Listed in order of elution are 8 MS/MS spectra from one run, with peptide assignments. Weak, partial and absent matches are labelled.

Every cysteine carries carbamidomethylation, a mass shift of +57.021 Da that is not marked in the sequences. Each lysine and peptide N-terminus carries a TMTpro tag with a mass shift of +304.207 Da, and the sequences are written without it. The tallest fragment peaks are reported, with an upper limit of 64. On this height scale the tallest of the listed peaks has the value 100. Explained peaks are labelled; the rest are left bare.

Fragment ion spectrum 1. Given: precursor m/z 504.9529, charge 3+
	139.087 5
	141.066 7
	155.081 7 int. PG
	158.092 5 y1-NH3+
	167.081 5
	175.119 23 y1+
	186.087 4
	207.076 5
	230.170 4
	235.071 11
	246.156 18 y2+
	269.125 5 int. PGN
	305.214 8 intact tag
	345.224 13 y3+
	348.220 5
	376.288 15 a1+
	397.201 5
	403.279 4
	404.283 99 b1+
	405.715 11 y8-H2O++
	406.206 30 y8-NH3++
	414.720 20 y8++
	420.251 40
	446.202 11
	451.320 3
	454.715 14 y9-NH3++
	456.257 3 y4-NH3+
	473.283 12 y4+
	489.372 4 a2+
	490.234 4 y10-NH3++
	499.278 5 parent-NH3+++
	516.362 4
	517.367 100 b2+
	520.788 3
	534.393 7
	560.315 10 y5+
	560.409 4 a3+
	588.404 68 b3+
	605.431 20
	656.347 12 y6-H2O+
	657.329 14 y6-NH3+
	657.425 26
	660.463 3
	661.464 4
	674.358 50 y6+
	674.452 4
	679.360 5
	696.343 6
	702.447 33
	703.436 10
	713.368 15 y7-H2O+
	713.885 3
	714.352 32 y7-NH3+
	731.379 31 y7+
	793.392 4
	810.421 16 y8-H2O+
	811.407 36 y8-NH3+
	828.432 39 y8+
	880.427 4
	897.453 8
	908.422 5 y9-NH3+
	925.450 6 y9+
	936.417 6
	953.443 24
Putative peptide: VLAN[Ammonia-loss]PGNSQVAR
Match probability: 60%

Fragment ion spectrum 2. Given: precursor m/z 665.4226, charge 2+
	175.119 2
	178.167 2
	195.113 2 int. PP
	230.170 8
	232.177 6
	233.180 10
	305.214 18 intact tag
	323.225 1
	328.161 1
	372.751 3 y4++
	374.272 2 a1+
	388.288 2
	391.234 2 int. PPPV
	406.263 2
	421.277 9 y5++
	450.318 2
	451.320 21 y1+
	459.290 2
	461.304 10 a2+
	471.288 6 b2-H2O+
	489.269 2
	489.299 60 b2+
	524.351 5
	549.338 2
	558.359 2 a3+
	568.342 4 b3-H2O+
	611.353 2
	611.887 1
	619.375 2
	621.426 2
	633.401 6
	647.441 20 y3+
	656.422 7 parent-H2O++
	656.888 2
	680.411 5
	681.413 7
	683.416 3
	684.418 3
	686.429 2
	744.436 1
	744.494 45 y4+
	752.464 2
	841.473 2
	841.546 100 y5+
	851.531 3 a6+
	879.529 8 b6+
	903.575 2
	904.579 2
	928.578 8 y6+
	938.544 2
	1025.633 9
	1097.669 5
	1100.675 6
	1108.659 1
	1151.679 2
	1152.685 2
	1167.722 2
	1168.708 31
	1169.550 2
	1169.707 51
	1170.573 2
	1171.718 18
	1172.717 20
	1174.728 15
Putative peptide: PSPPPVK
Match probability: 98%
Bond coverage: 5 of 6
Protein's organism: Mus musculus

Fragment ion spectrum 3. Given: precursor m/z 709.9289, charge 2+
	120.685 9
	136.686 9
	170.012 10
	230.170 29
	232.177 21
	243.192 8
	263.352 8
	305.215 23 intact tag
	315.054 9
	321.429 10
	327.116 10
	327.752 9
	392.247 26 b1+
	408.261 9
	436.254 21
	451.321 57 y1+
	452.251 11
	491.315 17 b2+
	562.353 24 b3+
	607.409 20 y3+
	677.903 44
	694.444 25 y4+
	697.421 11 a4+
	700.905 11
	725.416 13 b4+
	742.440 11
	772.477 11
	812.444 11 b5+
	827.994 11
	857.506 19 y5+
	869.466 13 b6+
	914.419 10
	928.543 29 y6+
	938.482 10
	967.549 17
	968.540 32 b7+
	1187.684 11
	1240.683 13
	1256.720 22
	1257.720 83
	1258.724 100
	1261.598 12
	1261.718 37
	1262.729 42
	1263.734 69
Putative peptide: SVAYSGVK
Match probability: 99%
Bond coverage: 7 of 7
Protein's organism: Mus musculus

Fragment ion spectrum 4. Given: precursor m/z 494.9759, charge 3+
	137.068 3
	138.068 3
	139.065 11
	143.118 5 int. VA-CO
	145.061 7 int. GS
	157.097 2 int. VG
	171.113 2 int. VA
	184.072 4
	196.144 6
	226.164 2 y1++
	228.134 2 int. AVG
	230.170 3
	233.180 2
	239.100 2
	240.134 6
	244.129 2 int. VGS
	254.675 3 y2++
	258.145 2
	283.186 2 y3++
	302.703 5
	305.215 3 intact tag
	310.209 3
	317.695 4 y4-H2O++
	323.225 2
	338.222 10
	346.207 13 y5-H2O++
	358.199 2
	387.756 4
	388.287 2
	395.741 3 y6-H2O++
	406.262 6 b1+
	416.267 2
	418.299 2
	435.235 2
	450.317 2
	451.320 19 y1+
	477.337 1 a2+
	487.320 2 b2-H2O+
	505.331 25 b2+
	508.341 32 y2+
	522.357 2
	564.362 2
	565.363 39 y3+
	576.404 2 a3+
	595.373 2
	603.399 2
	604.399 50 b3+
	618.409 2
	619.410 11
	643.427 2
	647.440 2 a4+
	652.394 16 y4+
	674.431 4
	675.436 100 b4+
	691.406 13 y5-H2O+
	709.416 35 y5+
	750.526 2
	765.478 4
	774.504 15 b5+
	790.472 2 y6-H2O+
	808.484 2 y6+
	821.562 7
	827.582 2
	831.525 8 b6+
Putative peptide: TVVAVGSGGK
Match probability: 99%
Bond coverage: 9 of 9

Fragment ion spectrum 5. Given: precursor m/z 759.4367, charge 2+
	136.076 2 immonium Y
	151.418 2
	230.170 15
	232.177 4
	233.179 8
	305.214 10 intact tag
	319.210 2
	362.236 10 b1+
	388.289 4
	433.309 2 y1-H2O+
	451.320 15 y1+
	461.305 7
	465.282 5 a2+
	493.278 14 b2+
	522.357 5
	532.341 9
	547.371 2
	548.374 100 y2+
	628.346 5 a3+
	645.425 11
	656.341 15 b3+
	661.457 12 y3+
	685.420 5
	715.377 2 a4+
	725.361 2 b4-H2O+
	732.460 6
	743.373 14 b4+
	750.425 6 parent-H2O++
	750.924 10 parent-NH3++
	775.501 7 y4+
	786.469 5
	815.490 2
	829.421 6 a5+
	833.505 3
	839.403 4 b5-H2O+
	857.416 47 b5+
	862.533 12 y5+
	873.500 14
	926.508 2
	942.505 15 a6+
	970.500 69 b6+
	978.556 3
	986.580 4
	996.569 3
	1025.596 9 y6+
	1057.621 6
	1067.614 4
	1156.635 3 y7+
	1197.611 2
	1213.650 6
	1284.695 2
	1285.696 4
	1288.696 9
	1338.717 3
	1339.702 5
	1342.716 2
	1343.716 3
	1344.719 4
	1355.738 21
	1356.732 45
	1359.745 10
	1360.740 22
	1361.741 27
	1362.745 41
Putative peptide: GMYSNLPK
Match probability: 99%
Bond coverage: 7 of 7

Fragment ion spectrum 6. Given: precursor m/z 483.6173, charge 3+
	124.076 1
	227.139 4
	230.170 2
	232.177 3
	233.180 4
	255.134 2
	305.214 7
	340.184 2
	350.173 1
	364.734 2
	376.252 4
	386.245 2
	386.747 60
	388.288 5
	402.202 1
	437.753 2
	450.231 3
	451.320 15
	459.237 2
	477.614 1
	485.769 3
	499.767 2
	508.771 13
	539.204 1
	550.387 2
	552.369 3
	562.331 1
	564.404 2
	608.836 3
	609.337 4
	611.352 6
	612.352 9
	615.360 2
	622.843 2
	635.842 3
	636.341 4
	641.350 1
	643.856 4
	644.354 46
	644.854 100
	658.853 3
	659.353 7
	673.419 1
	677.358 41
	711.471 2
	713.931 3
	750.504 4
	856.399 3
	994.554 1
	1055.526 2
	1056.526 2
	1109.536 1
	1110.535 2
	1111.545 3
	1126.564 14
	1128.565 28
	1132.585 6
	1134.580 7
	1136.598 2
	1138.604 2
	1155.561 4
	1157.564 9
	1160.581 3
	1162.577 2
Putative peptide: unknown

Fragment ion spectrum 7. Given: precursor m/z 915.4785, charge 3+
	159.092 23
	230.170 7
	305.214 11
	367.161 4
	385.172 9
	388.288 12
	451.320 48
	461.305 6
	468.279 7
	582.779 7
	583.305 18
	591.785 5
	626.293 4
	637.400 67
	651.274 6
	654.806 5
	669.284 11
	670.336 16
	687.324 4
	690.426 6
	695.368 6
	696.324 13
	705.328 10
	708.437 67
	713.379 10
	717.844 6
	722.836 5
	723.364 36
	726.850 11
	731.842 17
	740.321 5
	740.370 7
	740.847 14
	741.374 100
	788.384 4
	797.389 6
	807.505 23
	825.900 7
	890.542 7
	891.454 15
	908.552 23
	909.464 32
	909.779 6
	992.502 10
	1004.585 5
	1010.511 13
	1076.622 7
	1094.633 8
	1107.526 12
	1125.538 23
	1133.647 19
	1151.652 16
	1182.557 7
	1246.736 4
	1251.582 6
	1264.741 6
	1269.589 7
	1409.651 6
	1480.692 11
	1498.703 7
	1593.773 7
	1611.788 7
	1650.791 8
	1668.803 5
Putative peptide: unidentified

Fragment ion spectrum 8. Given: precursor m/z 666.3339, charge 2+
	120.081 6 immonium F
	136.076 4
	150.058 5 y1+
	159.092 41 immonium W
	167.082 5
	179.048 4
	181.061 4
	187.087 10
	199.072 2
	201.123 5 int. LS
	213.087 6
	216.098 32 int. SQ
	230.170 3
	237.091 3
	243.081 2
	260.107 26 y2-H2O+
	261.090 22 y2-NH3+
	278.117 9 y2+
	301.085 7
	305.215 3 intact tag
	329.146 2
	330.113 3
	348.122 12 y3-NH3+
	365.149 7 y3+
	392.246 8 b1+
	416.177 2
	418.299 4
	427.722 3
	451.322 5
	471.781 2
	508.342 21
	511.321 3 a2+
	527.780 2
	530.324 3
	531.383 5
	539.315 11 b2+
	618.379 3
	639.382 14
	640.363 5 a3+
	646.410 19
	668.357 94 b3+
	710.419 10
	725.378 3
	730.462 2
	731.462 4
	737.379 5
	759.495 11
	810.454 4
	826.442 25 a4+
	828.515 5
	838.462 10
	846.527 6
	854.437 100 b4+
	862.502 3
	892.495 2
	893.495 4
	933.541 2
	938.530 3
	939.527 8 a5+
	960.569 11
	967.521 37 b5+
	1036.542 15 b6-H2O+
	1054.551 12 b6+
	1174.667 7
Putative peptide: SFEWLSQM
Match probability: 99%
Bond coverage: 7 of 7
Protein's organism: Mus musculus

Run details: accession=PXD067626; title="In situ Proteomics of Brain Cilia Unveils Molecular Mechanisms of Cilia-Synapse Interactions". In terms of species, the sample is from Mus musculus. Proximity biotinylation with an Arl13b-TurboID knock-in mouse was used to map the proteome of primary cilia in brain and compare it with kidney cilia. Streptavidin-enriched biotinylated proteins from TurboID and control tissues were quantified by multiplexed TMTpro proteomics after high-pH fractionation. Recorded for this sample: extract: streptavidin-enriched biotinylated proteins; fraction: fraction 8. Proteolytic enzyme: trypsin. Fragmentation | HCD.